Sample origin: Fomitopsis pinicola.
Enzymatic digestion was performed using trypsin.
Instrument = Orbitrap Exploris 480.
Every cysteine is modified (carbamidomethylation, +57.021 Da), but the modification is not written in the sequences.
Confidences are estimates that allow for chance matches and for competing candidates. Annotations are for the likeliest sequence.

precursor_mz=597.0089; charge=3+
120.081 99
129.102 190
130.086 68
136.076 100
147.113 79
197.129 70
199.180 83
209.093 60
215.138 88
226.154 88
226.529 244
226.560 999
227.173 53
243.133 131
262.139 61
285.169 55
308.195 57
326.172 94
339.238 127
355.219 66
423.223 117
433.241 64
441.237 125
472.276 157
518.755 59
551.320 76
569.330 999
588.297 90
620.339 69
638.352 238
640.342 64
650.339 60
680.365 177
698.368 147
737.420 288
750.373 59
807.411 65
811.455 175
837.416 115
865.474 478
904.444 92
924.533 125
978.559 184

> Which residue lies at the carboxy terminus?
K, lysine.

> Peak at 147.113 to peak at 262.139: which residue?
The spacing of 115.026 matches aspartate (D), whose residue mass is 115.027.

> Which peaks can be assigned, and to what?
* 147.113 = y1
* 262.139 = y2
* 472.276 = y4
* 569.330 = y5
* 285.169 = y5++
* 698.368 = y6
* 811.455 = y7
* 924.533 = y8
* 226.154 = b2
* 339.238 = b3
* 551.320 = b5
* 638.352 = b6
* 737.420 = b7
* 865.474 = b8
* 433.241 = b8++
* 978.559 = b9
* 129.102 = y1-H2O
* 130.086 = y1-NH3
* 680.365 = y6-H2O
* 620.339 = b6-H2O
* 199.180 = int IL-CO
* 215.138 = int LE-CO
* 227.173 = int IL
* 243.133 = int LE
* 308.195 = int PLP
* 326.172 = int LPD
* 423.223 = int PLPD

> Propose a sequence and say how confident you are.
{"KPLPDSVQILEPPLDK": 0.99}

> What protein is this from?
40S ribosomal protein S3 (DAEQUDRAFT_659328, A0A165UB57, Daedalea quercina), residues 202 to 217.

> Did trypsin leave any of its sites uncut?
No site was missed.

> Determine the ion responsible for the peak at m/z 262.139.
That peak, m/z 262.139, is y2: the last 2 residues (DK), charge 1+.